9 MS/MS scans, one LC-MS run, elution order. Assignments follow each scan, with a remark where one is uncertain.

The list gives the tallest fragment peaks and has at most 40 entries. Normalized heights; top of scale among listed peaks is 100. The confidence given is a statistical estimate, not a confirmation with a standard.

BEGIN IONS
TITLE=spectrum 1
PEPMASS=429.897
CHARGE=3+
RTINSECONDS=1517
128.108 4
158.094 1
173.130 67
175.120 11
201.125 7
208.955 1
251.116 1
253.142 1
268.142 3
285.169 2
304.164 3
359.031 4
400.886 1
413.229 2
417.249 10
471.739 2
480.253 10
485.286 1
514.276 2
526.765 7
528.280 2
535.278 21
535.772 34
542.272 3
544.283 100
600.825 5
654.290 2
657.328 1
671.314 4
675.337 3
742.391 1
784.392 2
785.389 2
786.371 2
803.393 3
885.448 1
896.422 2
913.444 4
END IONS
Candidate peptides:
1. SIQRQEELER: 0.99
Annotation: 158.094 is y1-NH3 | 173.130 is a2 | 175.120 is y1 | 201.125 is b2 | 285.169 is QR internal | 304.164 is y2 | 400.886 is y9+++ | 413.229 is QRQ internal | 417.249 is y3 | 471.739 is y7-NH3++ | 480.253 is y7++ | 485.286 is b4 | 528.280 is y4-H2O | 535.278 is y8-H2O++ | 535.772 is y8-NH3++ | 542.272 is QRQE internal | 544.283 is y8++ | 600.825 is y9++ | 657.328 is y5-H2O | 675.337 is y5 | 742.391 is b6 | 785.389 is y6-H2O | 786.371 is y6-NH3 | 803.393 is y6

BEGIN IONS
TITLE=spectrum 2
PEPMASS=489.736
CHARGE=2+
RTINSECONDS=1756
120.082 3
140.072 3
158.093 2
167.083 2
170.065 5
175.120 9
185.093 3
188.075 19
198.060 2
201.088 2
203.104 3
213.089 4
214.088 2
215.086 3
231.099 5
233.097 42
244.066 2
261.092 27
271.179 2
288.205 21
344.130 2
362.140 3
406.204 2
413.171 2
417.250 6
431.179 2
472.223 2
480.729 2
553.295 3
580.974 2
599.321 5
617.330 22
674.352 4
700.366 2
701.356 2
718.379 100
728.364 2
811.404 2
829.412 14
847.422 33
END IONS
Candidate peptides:
1. METEAELR: 0.99
Annotation: 158.093 is y1-NH3 | 175.120 is y1 | 201.088 is EA internal | 203.104 is ET-CO internal | 213.089 is ET-H2O internal | 231.099 is ET internal | 233.097 is a2 | 261.092 is b2 | 271.179 is y2-NH3 | 288.205 is y2 | 344.130 is b3-H2O | 362.140 is b3 | 417.250 is y3 | 431.179 is ETEA internal | 480.729 is precursor-H2O++ | 599.321 is y5-H2O | 617.330 is y5 | 700.366 is y6-H2O | 701.356 is y6-NH3 | 718.379 is y6 | 829.412 is y7-H2O | 847.422 is y7

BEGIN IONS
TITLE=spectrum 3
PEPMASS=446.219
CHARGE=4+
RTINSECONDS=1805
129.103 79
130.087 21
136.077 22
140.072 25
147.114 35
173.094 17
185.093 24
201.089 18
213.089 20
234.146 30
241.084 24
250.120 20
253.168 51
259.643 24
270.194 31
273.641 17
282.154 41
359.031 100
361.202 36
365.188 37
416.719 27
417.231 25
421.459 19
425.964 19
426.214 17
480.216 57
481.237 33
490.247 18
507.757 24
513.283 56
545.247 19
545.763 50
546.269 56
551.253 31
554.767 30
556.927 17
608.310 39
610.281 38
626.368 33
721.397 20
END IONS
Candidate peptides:
1. LRM(+15.99)EQEEELKDMSK: 0.99
Annotation: 129.103 is y1-H2O | 130.087 is y1-NH3 | 147.114 is y1 | 234.146 is y2 | 253.168 is b2-NH3 | 270.194 is b2 | 273.641 is b4++ | 361.202 is y6++ | 365.188 is y3 | 416.719 is y7-H2O++ | 417.231 is b3 | 480.216 is y4 | 481.237 is y8-H2O++ | 490.247 is y8++ | 545.763 is y9-H2O++ | 546.269 is b4 | 554.767 is y9++ | 556.927 is y13+++ | 608.310 is y5 | 610.281 is y10-NH3++ | 721.397 is y6

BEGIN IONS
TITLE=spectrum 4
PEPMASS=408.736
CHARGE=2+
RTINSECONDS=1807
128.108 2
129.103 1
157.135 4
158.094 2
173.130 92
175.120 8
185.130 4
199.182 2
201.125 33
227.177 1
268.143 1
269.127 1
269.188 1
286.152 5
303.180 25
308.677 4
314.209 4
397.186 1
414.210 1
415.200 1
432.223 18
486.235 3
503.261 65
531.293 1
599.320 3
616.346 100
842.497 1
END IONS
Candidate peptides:
1. SLLAEQR: 0.99
Annotation: 157.135 is LA-CO internal | 158.094 is y1-NH3 | 173.130 is a2 | 175.120 is y1 | 185.130 is LA internal | 199.182 is LL-CO internal | 201.125 is b2 | 227.177 is LL internal | 286.152 is y2-NH3 | 303.180 is y2 | 308.677 is y5++ | 314.209 is b3 | 414.210 is y3-H2O | 415.200 is y3-NH3 | 432.223 is y3 | 486.235 is y4-NH3 | 503.261 is y4 | 599.320 is y5-NH3 | 616.346 is y5

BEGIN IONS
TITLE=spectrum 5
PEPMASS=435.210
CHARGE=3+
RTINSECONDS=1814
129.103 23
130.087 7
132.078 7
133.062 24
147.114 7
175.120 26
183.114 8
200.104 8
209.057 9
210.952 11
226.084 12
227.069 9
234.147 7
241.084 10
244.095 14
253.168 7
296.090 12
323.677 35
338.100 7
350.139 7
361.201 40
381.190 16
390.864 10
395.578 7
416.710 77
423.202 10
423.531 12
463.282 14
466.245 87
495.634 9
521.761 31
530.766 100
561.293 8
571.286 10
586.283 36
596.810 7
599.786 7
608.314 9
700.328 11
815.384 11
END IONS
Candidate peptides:
1. N(+0.98)QEVADREWR: 0.80
2. NQ(+0.98)EVADREWR: 0.20
The peaks do not settle the modification site.
Annotation for the leading candidate: 175.120 is y1 | 226.084 is b2-H2O | 227.069 is b2-NH3 | 244.095 is b2 | 323.677 is y4++ | 361.201 is y2 | 381.190 is y5++ | 416.710 is y6++ | 466.245 is y7++ | 521.761 is y8-H2O++ | 530.766 is y8++ | 586.283 is y9-NH3++ | 815.384 is y6-NH3

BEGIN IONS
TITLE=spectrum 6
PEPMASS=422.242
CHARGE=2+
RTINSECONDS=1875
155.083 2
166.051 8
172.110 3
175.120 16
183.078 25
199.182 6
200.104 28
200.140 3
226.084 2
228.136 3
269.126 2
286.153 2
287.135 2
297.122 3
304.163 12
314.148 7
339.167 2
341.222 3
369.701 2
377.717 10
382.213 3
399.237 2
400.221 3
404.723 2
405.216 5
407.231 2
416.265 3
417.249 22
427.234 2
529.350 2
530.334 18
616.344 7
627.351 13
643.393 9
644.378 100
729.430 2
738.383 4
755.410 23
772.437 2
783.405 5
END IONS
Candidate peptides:
1. AQNLLQ(+0.98)R: 0.99
Annotation: 172.110 is a2 | 175.120 is y1 | 183.078 is b2-NH3 | 200.104 is b2 | 200.140 is NL-CO internal | 228.136 is NL internal | 286.153 is a3 | 287.135 is y2-NH3 | 297.122 is b3-NH3 | 304.163 is y2 | 314.148 is b3 | 341.222 is NLL internal | 399.237 is y3-H2O | 400.221 is y3-NH3 | 417.249 is y3 | 427.234 is b4 | 530.334 is y4 | 627.351 is y5-NH3 | 644.378 is y5 | 755.410 is y6-NH3 | 772.437 is y6

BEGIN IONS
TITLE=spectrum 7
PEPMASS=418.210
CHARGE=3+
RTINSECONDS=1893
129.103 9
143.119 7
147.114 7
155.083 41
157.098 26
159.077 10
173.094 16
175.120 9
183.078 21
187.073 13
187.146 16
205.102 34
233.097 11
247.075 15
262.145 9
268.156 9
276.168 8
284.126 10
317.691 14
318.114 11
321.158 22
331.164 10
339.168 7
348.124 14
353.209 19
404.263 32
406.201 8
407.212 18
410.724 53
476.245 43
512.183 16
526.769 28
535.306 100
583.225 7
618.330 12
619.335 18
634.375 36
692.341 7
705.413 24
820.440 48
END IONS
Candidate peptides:
1. EATMDAVMTRK: 0.99
Annotation: 129.103 is y1-H2O | 147.114 is y1 | 159.077 is DA-CO internal | 173.094 is a2 | 183.078 is b2-H2O | 187.073 is DA internal | 205.102 is TM-CO internal | 233.097 is TM internal | 247.075 is MD internal | 268.156 is y4++ | 284.126 is b3-H2O | 317.691 is y5++ | 318.114 is MDA internal | 348.124 is TMD internal | 353.209 is y6++ | 404.263 is y3 | 410.724 is y7++ | 476.245 is y8++ | 526.769 is y9++ | 535.306 is y4 | 634.375 is y5 | 705.413 is y6 | 820.440 is y7

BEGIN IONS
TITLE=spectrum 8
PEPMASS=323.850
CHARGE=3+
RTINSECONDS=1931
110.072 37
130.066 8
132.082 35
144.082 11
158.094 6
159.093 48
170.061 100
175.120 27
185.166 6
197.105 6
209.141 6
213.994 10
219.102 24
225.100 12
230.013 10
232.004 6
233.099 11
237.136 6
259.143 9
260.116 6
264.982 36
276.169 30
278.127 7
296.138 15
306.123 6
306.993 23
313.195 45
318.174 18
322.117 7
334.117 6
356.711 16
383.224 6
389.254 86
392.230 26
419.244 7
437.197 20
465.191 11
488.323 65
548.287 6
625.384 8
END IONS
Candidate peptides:
1. WASHVLTR: 0.99
Annotation: 110.072 is imm(H) | 158.094 is y1-NH3 | 159.093 is imm(W) | 175.120 is y1 | 197.105 is SH-CO internal | 209.141 is HV-CO internal | 225.100 is SH internal | 237.136 is HV internal | 259.143 is y2-NH3 | 276.169 is y2 | 278.127 is ASH-H2O internal | 296.138 is ASH internal | 313.195 is y5++ | 318.174 is precursor-NH3+++ | 356.711 is y6++ | 383.224 is y7-H2O++ | 389.254 is y3 | 392.230 is y7++ | 488.323 is y4 | 625.384 is y5

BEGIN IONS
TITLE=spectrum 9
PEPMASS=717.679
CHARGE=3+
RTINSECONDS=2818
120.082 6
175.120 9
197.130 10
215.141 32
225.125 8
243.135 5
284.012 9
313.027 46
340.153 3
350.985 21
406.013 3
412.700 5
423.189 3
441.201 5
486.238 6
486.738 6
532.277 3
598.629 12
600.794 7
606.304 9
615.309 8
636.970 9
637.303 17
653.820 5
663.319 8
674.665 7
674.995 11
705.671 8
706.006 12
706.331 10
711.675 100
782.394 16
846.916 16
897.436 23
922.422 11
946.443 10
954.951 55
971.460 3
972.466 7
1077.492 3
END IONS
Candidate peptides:
1. ELDTEEKRLDQMMEVER: 0.99
Annotation: 175.120 is y1 | 215.141 is a2 | 225.125 is b2-H2O | 243.135 is b2 | 340.153 is b3-H2O | 441.201 is b4-H2O | 532.277 is y4 | 598.629 is y14+++ | 606.304 is b10-H2O++ | 615.309 is b10++ | 636.970 is y15+++ | 637.303 is y15+++ M+1 | 653.820 is y10++ | 663.319 is y5 | 674.665 is y16+++ | 674.995 is y16+++ M+1 | 711.675 is precursor-H2O+++ | 782.394 is y12++ | 846.916 is y13++ | 897.436 is y14++ | 922.422 is y7 | 946.443 is y15-NH3++ | 954.951 is y15++

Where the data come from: Sampled organism(s): Homo sapiens. Digestion of the proteins employed trypsin. The fragmentation method was HCD.